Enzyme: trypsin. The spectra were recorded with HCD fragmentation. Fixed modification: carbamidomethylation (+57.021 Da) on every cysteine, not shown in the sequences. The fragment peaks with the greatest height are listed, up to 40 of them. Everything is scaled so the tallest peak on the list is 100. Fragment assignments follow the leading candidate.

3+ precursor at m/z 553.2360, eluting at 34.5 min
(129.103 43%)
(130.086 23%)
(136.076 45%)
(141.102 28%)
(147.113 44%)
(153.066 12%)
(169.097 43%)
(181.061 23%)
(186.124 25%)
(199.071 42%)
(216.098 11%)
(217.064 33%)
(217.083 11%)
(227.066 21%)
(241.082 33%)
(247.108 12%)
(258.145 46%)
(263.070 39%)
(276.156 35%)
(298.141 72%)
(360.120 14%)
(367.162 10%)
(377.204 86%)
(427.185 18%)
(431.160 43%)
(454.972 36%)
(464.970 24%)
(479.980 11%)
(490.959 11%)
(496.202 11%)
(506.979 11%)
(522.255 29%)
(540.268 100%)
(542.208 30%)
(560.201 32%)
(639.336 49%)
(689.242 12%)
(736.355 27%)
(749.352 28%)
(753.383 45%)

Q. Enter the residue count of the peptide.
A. Number of residues: 14.

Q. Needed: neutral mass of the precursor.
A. The m/z less the proton mass (1.00728), all multiplied by 3, is 1656.686 Da.

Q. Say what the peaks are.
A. y1 +K at 147.113; y2 +E at 276.156; y3 +T at 377.204; y4 +Y at 540.268; y5 +V at 639.336; y6 +N at 753.383; b2 +M[Oxidation]D at 263.070; b3 +P at 360.120; b4 +A at 431.160; b5 +E at 560.201; b6 +E at 689.242; y1-H2O at 129.103; y1-NH3 at 130.086; y2-H2O at 258.145; y4-H2O at 522.255; y6-NH3 at 736.355; b2-CH4SO at 199.071; b4-CH4SO at 367.162; b5-CH4SO at 496.202; PA-CO internal at 141.102; PA internal at 169.097; TN internal at 216.098; DT internal at 217.083; PAE internal at 298.141; PAEE internal at 427.185; PAEED internal at 542.208; imm Y at 136.076

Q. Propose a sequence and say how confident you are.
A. M[Oxidation]DPAEEDTNVYTEK
Posterior probability: 0.99

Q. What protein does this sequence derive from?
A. Syndecan-2 (SDC2, P34741), residues 121 to 134.

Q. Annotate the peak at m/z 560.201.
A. Ion: b5. m/z: 560.201. Corresponds to the first 5 residues (MDPAE), charge 1+.

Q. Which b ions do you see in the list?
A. b2, b3, b4, b5 and b6.